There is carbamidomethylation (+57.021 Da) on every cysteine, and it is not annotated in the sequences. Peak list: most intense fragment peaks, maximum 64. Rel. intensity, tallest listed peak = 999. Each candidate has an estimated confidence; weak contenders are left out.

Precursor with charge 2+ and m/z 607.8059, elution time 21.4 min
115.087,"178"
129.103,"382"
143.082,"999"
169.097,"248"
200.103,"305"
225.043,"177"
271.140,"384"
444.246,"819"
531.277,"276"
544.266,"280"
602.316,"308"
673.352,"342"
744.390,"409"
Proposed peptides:
- AAAGAEAAASPAEK: very strong, 99%
Modified residues: none; Formula: C50H83N15O20; Intensity explained: 91%; Cleavages seen: 7 of 13; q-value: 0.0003; Protein: Myristoylated alanine-rich C-kinase substrate (MARCKS, A0A3Q2I5K2); Species: Equus caballus; Peptide ends: one end was not made by the enzyme; Order taken from the database: A3-G4, A5-E6, P11-K14
Peak annotations: 444.246: y4; 531.277: y5; 602.316: y6; 673.352: y7; 744.390: y8; 143.082: b2; 271.140: b4; 129.103: y1-H2O; 115.087: a2; 169.097: internal PA; 200.103: internal AAG

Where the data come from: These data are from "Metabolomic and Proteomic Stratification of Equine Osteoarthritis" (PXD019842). The sample under study is from Equus caballus. Proteins were cut into peptides with trypsin. Mass spectrometer used: Q Exactive.